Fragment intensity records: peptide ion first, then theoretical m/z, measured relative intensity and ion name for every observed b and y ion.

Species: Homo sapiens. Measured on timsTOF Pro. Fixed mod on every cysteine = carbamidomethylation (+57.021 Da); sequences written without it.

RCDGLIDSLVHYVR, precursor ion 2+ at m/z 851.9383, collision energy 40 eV
(274.187, 0.900) (y(2))
(317.139, 0.343) (b(2))
(432.166, 0.900) (b(3))
(437.251, 0.357) (y(3))
(602.271, 1.000) (b(5))
(673.378, 0.914) (y(5))
(786.462, 0.186) (y(6))
(830.383, 0.143) (b(7))
(873.494, 0.557) (y(7))
(1030.499, 0.557) (b(9))
(1271.711, 0.286) (y(11))

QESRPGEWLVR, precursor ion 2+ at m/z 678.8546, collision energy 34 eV
(274.187, 0.552) (y(2))
(345.140, 0.517) (b(3))
(387.271, 0.460) (y(3))
(501.242, 0.448) (b(4))
(573.351, 0.471) (y(4))
(759.415, 0.437) (y(6))
(784.358, 0.448) (b(7))
(856.468, 1.000) (y(7))
(1083.522, 0.448) (b(9))
(1182.590, 0.138) (b(10))
(1228.643, 0.253) (y(10))

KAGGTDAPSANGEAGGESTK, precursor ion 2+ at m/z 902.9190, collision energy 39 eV
(530.257, 0.983) (b(6))
(601.294, 0.339) (b(7))
(649.315, 0.220) (y(7))
(785.379, 1.000) (b(9))
(1204.544, 0.915) (y(13))
(1275.581, 0.220) (y(14))

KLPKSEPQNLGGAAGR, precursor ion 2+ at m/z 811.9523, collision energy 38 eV
(488.258, 0.769) (y(6))
(780.461, 0.673) (b(7))
(843.443, 0.731) (y(9))
(1069.538, 0.750) (y(11))
(1156.571, 0.404) (y(12))
(1381.718, 1.000) (y(14))

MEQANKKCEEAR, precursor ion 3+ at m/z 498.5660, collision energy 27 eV
(246.156, 0.353) (y(2))
(332.640, 0.434) (y(5)(2+))
(375.199, 0.316) (y(3))
(495.728, 0.551) (b(8)(2+))
(504.241, 1.000) (y(4))
(553.275, 0.610) (y(9)(2+))
(560.250, 0.596) (b(9)(2+))
(624.771, 0.338) (b(10)(2+))
(664.272, 0.368) (y(5))
(1248.535, 0.515) (b(10))

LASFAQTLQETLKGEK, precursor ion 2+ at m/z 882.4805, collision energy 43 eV
(272.160, 0.763) (b(3))
(333.177, 0.932) (y(3))
(419.229, 0.644) (b(4))
(490.266, 0.491) (b(5))
(574.356, 1.000) (y(5))
(675.404, 0.356) (y(6))
(932.505, 0.203) (y(8))
(1146.636, 0.424) (y(10))
(1274.695, 0.542) (y(11))